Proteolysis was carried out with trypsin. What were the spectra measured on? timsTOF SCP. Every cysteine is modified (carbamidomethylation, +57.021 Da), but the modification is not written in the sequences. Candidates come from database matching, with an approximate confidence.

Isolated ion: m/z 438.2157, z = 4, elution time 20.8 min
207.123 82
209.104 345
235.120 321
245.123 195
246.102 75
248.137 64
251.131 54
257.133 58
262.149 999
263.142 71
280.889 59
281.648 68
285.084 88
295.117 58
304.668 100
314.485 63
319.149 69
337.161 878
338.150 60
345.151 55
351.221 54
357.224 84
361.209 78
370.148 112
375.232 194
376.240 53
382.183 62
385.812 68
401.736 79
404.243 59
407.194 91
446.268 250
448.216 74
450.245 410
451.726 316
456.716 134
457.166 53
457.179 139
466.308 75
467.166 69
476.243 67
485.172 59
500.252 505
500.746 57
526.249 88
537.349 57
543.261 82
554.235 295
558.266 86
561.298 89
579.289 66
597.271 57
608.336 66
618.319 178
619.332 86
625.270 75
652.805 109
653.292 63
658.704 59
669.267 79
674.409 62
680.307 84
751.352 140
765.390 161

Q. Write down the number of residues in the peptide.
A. Residue count: 15.

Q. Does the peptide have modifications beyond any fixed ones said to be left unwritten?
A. Nope.

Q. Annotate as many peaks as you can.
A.
- 207.123: internal PH-CO
- 209.104: b2
- 235.120: internal PH
- 245.123: y2-NH3
- 262.149: y2
- 319.149: b3-H2O
- 337.161: b3
- 357.224: y3-H2O
- 375.232: y3
- 446.268: y4
- 450.245: b4
- 451.726: y8++
- 457.179: internal HFGD
- 500.252: y9++
- 554.235: internal PHFGD
- 561.298: y5
- 618.319: y6
- 625.270: internal PHFGDA
- 751.352: b6
- 765.390: y7

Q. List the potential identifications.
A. AHQIWDPHFGDALSR, confident, 99%

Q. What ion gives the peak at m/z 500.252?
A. The ion y9++ gives the peak at m/z 500.252; it corresponds to the last 9 residues (PHFGDALSR), charge 2+.

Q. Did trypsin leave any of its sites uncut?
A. Zero.